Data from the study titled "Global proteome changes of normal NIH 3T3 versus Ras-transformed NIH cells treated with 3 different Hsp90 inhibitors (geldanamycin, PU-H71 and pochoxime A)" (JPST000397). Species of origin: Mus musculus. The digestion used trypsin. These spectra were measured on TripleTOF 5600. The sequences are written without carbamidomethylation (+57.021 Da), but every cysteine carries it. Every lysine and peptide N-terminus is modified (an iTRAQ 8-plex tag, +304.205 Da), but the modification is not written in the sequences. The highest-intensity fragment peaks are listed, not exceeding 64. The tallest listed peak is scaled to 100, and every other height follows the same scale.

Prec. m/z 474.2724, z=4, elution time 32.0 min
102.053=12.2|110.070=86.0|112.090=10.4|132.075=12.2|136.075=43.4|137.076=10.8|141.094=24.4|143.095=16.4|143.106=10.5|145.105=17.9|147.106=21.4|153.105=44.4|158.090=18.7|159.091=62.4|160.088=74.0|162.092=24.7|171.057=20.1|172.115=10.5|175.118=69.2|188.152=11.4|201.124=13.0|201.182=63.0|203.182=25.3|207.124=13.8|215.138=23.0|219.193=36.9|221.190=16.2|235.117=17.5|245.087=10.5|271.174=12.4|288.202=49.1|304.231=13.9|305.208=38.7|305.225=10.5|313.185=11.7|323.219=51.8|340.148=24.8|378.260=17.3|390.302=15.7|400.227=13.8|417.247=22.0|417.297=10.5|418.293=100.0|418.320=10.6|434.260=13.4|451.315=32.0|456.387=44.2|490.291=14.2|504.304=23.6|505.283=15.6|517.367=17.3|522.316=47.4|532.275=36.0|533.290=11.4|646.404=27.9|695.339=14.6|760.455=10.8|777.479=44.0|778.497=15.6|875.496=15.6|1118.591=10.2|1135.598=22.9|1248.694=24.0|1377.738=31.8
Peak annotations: 175.118 (y1) | 288.202 (y2) | 522.316 (y4) | 777.479 (y6) | 1135.598 (y9) | 1248.694 (y10) | 1377.738 (y11) | 418.293 (b1) | 517.367 (b2) | 646.404 (b3) | 158.090 (y1-NH3) | 271.174 (y2-NH3) | 504.304 (y4-H2O) | 505.283 (y4-NH3) | 760.455 (y6-NH3) | 875.496 (y7-NH3) | 1118.591 (y9-NH3) | 390.302 (a1) | 490.291 (int(VRPH)) | 110.070 (imm. H)
Top hit: LVELNEDVRPHIR (0.99)
Elemental formula: C76[13C]7H140N25[15N]O24
Explained intensity: 39%
Bond coverage: 8 of 12
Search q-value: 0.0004
Source protein: CTD small phosphatase-like protein 2 (Ctdspl2, Q8BG15)
Observed mass: 1893.060 Da
Order not fixed by the main ion series: N5-D7, V8-R9, P10-H11